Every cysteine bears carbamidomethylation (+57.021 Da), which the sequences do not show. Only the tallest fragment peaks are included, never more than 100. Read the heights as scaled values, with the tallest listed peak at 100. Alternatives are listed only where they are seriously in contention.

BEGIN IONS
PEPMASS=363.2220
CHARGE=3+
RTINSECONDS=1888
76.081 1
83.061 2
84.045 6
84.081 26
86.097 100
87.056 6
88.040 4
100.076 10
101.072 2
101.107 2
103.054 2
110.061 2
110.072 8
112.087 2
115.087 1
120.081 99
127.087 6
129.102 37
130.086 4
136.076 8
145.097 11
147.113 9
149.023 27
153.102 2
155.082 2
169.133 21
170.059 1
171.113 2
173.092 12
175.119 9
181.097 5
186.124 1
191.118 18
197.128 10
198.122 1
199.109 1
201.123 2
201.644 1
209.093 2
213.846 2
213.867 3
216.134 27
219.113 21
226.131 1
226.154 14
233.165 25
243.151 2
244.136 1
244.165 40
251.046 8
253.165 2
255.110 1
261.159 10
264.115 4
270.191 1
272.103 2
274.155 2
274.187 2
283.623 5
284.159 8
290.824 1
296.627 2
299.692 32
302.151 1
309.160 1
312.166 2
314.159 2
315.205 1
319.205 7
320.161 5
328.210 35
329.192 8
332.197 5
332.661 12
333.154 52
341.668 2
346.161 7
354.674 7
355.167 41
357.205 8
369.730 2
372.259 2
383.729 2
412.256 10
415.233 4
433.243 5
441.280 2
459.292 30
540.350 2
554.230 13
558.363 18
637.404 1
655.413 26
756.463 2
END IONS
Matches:
#1 LFATPVSKPK (0.99)
Formula: C52H86N12O13; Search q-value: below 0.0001; Species: Dreissena polymorpha; Neutral mass: 1086.644 Da
Fragment ions:
  147.113 y_1
  244.165 y_2
  372.259 y_3
  459.292 y_4
  558.363 y_5
  655.413 y_6
  328.210 y_6²⁺
  756.463 y_7
  261.159 b_2
  332.197 b_3
  433.243 b_4
  129.102 y_1-H2O
  130.086 y_1-NH3
  226.154 y_2-H2O
  441.280 y_4-H2O
  540.350 y_5-H2O
  637.404 y_6-H2O
  319.205 y_6-H2O²⁺
  369.730 y_7-H2O²⁺
  243.151 b_2-H2O
  415.233 b_4-H2O
  233.165 a_2
  145.097 internal AT-CO
  155.082 internal AT-H2O
  169.133 internal PV-CO
  171.113 internal TP-CO
  173.092 internal AT
  181.097 internal TP-H2O
  191.118 internal FA-CO
  197.128 internal PV
  198.122 internal SK-H2O
  199.109 internal TP
  216.134 internal SK
  219.113 internal FA
  284.159 internal PVS
  302.151 internal FAT-H2O
  315.205 internal VSK
  320.161 internal FAT
  412.256 internal PVSK
  84.081 imm. K-NH3
  86.097 imm. L/I
  101.107 imm. K
  120.081 imm. F

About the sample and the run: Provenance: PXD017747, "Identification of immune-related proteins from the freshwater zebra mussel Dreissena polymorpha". Species: Dreissena polymorpha. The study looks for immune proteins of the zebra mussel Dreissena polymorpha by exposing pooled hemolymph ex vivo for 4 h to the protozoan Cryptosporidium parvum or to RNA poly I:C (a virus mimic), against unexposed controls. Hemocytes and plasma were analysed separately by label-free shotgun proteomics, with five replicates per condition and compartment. The digesting enzyme was trypsin. The instrument used was Q Exactive HF.